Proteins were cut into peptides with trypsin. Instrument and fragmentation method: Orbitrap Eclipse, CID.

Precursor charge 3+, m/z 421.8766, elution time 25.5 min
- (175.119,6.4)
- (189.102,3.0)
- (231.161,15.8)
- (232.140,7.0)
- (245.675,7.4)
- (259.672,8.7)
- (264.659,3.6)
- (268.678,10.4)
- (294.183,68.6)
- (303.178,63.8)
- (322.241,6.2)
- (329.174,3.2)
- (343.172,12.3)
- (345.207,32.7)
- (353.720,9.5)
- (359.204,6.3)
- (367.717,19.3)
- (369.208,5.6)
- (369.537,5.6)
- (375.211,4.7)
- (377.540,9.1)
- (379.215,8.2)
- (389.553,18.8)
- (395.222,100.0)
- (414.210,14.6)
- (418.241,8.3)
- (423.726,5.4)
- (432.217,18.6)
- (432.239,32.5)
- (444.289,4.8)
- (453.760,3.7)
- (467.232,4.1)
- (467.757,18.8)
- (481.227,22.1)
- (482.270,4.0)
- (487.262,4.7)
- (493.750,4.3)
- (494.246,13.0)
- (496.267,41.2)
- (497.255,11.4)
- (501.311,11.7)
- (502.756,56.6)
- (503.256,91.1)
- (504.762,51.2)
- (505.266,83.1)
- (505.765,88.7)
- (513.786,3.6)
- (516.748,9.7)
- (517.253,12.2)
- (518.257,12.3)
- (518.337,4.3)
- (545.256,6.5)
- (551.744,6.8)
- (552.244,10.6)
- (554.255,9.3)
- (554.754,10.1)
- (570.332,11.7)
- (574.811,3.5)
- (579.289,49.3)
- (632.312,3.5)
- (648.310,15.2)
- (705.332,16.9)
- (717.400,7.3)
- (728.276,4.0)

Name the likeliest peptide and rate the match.
[+304.2071]-RGS[+79.9663]FEAGR 99%

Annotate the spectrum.
m/z 175.12: y(1)
m/z 231.16: b(1)^2
m/z 232.14: y(2)
m/z 259.67: b(2)^2
m/z 294.18: b(3)-H3PO4^2
m/z 303.18: y(3)
m/z 343.17: b(3)^2
m/z 367.72: b(4)-H3PO4^2
m/z 414.21: y(4)-H2O
m/z 432.22: y(4)
m/z 432.24: b(5)-H3PO4^2
m/z 467.76: b(6)-H3PO4^2
m/z 481.23: b(5)^2
m/z 496.27: b(7)-H3PO4^2
m/z 501.31: b(2)-NH3
m/z 516.75: b(6)^2
m/z 517.25: b(6)^2 13C
m/z 518.34: b(2)
m/z 545.26: b(7)^2
m/z 579.29: y(5)
m/z 632.31: parent^2
m/z 648.31: y(6)-H3PO4
m/z 705.33: y(7)-H3PO4
m/z 728.28: y(6)-H2O